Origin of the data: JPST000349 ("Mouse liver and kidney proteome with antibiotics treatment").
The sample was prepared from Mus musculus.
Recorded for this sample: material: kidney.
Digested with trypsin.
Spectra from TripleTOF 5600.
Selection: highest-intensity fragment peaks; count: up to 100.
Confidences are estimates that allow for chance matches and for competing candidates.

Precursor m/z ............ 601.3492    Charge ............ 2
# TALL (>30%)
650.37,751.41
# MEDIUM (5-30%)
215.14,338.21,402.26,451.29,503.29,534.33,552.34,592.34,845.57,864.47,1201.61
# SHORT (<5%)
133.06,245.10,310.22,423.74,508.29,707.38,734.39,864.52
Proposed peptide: [-17.0265]-QIILTFTNLR 90%
Chemical formula: C56H92N14O15
Calculated monoisotopic mass: 1200.6867 Da
Intensity explained: 77%
Bond coverage: 4 of 9
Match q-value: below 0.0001
Protein: Cubilin (Cubn, Q9JLB4)
Residues: 2489-2498
Observed mass: 1200.684 Da
Order not shown by the fragments: Q1-I3, T7-R10
Ion assignments: 310.22 [a3]; 338.21 [b3]; 423.74 [y7-H2O²⁺]; 451.29 [b4]; 503.29 [y4]; 534.33 [b5-H2O]; 552.34 [b5]; 592.34 [parent-H2O²⁺]; 650.37 [y5]; 734.39 [y6-NH3]; 751.41 [y6]